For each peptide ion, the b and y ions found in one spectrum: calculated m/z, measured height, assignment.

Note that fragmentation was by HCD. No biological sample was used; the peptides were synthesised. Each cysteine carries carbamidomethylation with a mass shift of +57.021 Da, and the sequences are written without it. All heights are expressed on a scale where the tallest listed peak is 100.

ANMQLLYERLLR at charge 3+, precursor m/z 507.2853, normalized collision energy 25
<peaks>
(175.119,2) "y1"
(186.087,27) "b2"
(279.198,1) "y4++"
(288.203,1) "y2"
(317.128,9) "b3"
(343.719,2) "y5++"
(401.287,1) "y3"
(425.251,17) "y6++"
(445.186,1) "b4"
(481.793,32) "y7++"
(538.335,75) "y8++"
(557.388,1) "y4"
(558.270,1) "b5"
(602.364,64) "y9++"
(667.884,100) "y10++"
(671.354,1) "b6"
(673.368,3) "b11++"
(724.906,14) "y11++"
</peaks>

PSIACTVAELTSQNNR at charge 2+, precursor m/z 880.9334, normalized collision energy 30
<peaks>
(175.119,16) "y1"
(185.092,43) "b2"
(298.176,36) "b3"
(369.213,35) "b4"
(403.205,10) "y3"
(529.244,15) "b5"
(531.263,8) "y4"
(618.295,27) "y5"
(630.292,10) "b6"
(719.343,47) "y6"
(729.360,14) "b7"
(800.397,8) "b8"
(832.427,42) "y7"
(929.440,10) "b9"
(961.470,46) "y8"
(1032.507,100) "y9"
(1131.575,36) "y10"
(1232.623,43) "y11"
(1392.654,54) "y12"
(1463.691,41) "y13"
</peaks>

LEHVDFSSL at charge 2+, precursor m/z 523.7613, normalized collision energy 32
<peaks>
(110.071,25) "imm H"
(132.102,100) "y1"
(219.134,94) "y2"
(243.134,5) "b2"
(297.648,3) "b5++"
(306.166,3) "y3"
(371.182,2) "b6++"
(380.193,79) "b3"
(414.698,2) "b7++"
(479.261,37) "b4"
(594.288,59) "b5"
(741.357,47) "b6"
(828.389,27) "b7"
(915.421,12) "b8"
</peaks>

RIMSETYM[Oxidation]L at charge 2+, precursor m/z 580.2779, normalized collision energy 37
<peaks>
(132.102,10) "y1"
(244.636,1) "b4++"
(270.192,4) "b2"
(279.137,28) "y2"
(309.157,1) "b5++"
(359.681,2) "b6++"
(401.233,12) "b3"
(442.201,1) "y3"
(488.265,10) "b4"
(617.308,52) "b5"
(718.355,100) "b6"
(881.419,64) "b7"
(1028.454,4) "b8"
</peaks>

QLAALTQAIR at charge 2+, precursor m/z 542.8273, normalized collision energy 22
<peaks>
(175.119,16) "y1"
(242.150,39) "b2"
(288.203,11) "y2"
(313.187,20) "b3"
(351.219,6) "y6++"
(359.240,16) "y3"
(384.224,12) "b4"
(386.737,7) "y7++"
(422.256,11) "y8++"
(487.299,21) "y4"
(497.308,6) "b5"
(588.346,100) "y5"
(598.356,2) "b6"
(701.430,63) "y6"
(772.468,45) "y7"
(843.505,87) "y8"
(910.536,2) "b9"
(956.589,4) "y9"
</peaks>

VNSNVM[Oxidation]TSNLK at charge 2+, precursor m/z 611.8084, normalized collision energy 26
<peaks>
(147.113,14) "y1"
(214.119,78) "b2"
(260.197,9) "y2"
(301.151,21) "b3"
(355.181,1) "y6++"
(374.240,10) "y3"
(404.715,6) "y7++"
(415.194,17) "b4"
(461.272,18) "y4"
(461.737,4) "y8++"
(505.253,21) "y9++"
(514.262,14) "b5"
(661.297,3) "b6"
(709.355,74) "y6"
(762.345,1) "b7"
(808.423,37) "y7"
(849.377,1) "b8"
(922.466,30) "y8"
(963.420,2) "b9"
(1009.498,100) "y9"
(1076.504,3) "b10"
(1123.541,15) "y10"
</peaks>

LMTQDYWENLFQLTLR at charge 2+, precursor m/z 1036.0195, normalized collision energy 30
<peaks>
(175.119,39) "y1"
(245.132,43) "b2"
(288.203,22) "y2"
(346.180,14) "b3"
(389.251,52) "y3"
(474.238,3) "b4"
(502.335,45) "y4"
(589.265,12) "b5"
(630.393,44) "y5"
(752.328,3) "b6"
(777.462,77) "y6"
(890.546,37) "y7"
(938.408,5) "b7"
(1004.589,75) "y8"
(1067.450,3) "b8"
(1133.631,100) "y9"
(1181.493,3) "b9"
(1294.577,3) "b10"
(1319.711,96) "y10"
(1482.774,43) "y11"
(1597.801,33) "y12"
(1725.859,7) "y13"
(1826.907,4) "y14"
</peaks>

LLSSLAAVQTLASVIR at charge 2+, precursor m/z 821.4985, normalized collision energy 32
<peaks>
(175.119,67) "y1"
(227.175,72) "b2"
(288.203,20) "y2"
(314.207,18) "b3"
(387.271,8) "y3"
(401.239,19) "b4"
(474.303,32) "y4"
(514.324,8) "b5"
(545.341,29) "y5"
(585.361,10) "b6"
(656.398,10) "b7"
(658.425,16) "y6"
(759.472,40) "y7"
(887.531,90) "y8"
(986.599,67) "y9"
(1057.636,95) "y10"
(1128.674,100) "y11"
(1241.758,12) "y12"
(1328.790,16) "y13"
(1415.822,30) "y14"
</peaks>

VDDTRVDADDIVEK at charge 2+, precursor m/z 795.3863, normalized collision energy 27
<peaks>
(147.113,22) "y1"
(276.155,36) "y2"
(375.224,22) "y3"
(488.308,20) "y4"
(551.736,14) "b10++"
(587.278,3) "b5"
(603.335,14) "y5"
(608.278,8) "b11++"
(630.825,100) "y11++"
(688.339,53) "y12++"
(789.399,11) "y7"
(801.374,17) "b7"
(872.411,3) "b8"
(904.426,3) "y8"
(987.438,16) "b9"
(1003.494,4) "y9"
(1102.465,46) "b10"
(1215.549,37) "b11"
(1314.617,44) "b12"
(1443.660,24) "b13"
</peaks>

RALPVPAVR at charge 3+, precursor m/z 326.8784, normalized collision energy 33
<peaks>
(175.119,21) "y1"
(221.642,7) "y4++"
(228.146,10) "b2"
(274.187,4) "y2"
(341.230,100) "b3"
(345.224,16) "y3"
(438.282,2) "b4"
(442.277,51) "y4"
(537.351,3) "b5"
</peaks>

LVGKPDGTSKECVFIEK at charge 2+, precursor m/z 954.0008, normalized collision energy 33
<peaks>
(147.113,19) "y1"
(213.160,18) "b2"
(276.155,22) "y2"
(536.308,22) "y4"
(610.356,21) "b6"
(755.366,55) "y13++"
(847.925,17) "y15++"
(924.450,18) "y7"
(1139.577,14) "y9"
(1509.725,100) "y13"
(1631.846,13) "b15"
(1694.842,12) "y15"
</peaks>

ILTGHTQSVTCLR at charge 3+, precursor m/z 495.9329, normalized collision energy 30
<peaks>
(175.119,26) "y1"
(227.175,25) "b2"
(275.144,10) "y4++"
(288.203,4) "y2"
(312.179,2) "b6++"
(448.234,14) "y3"
(549.281,55) "y4"
(551.277,41) "y9++"
(579.788,20) "y10++"
(630.312,100) "y11++"
(648.350,15) "y5"
(686.854,64) "y12++"
(735.382,43) "y6"
(838.442,3) "b8"
(863.440,40) "y7"
(964.488,57) "y8"
</peaks>

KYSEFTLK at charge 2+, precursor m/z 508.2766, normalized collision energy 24
<peaks>
(147.113,36) "y1"
(260.197,11) "y2"
(292.166,15) "b2"
(361.245,7) "y3"
(378.682,1) "b6++"
(379.198,2) "b3"
(435.224,1) "b7++"
(444.229,2) "y7++"
(637.356,5) "y5"
(655.309,3) "b5"
(724.388,75) "y6"
(756.356,7) "b6"
(869.440,17) "b7"
(887.451,100) "y7"
</peaks>

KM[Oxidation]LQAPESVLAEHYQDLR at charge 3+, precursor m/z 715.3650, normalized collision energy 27
<peaks>
(175.119,7) "y1"
(276.138,6) "b2"
(288.203,33) "y2"
(389.222,2) "b3"
(416.209,11) "y6++"
(451.226,3) "b8++"
(480.730,2) "y7++"
(500.760,2) "b9++"
(516.249,5) "y8++"
(517.280,2) "b4"
(531.289,5) "y4"
(557.302,5) "b10++"
(572.791,8) "y9++"
(588.317,6) "b5"
(592.821,2) "b11++"
(622.325,4) "y10++"
(694.352,100) "y5"
(725.872,4) "b13++"
(778.889,23) "y13++"
(807.403,4) "b14++"
(814.407,21) "y14++"
(814.413,21) "b7"
(831.411,12) "y6"
(878.437,8) "y15++"
(901.445,3) "b8"
(928.946,22) "b16++"
(934.979,16) "y16++"
(960.453,10) "y7"
(1000.513,7) "b9"
(1008.496,10) "y17++"
(1031.490,12) "y8"
(1144.575,7) "y9"
(1313.677,3) "b12"
(1556.770,3) "y13"
</peaks>